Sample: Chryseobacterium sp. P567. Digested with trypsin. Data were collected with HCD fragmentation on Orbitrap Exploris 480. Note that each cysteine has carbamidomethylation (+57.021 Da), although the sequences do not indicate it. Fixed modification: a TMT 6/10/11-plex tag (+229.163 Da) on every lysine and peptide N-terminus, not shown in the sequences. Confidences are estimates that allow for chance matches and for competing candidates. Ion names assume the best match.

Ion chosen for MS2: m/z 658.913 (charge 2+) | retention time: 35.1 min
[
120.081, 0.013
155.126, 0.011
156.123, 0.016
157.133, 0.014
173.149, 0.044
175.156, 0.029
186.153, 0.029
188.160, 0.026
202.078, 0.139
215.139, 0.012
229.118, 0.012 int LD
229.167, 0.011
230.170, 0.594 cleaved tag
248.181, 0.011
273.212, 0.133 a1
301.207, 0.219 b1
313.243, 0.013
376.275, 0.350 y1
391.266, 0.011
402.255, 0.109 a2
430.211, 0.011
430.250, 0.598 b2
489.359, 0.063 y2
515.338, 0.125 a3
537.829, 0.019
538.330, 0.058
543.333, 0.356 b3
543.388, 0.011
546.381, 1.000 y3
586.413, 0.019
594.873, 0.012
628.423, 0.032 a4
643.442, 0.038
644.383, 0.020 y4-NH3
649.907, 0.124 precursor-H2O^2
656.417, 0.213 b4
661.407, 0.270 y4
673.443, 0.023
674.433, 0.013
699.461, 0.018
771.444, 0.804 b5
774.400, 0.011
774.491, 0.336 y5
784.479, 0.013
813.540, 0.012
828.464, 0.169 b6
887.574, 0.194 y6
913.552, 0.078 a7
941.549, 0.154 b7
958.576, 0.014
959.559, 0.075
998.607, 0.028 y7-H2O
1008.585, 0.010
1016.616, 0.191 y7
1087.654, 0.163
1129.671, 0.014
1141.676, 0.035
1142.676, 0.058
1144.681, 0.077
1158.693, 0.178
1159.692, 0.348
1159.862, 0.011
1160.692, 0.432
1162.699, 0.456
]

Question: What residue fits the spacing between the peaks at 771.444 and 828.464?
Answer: The interval measures 57.020 and matches glycine (G), residue mass 57.021.

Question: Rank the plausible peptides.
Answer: AEILDGLK
Confidence in the match: firm, 99%

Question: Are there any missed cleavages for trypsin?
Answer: None were missed.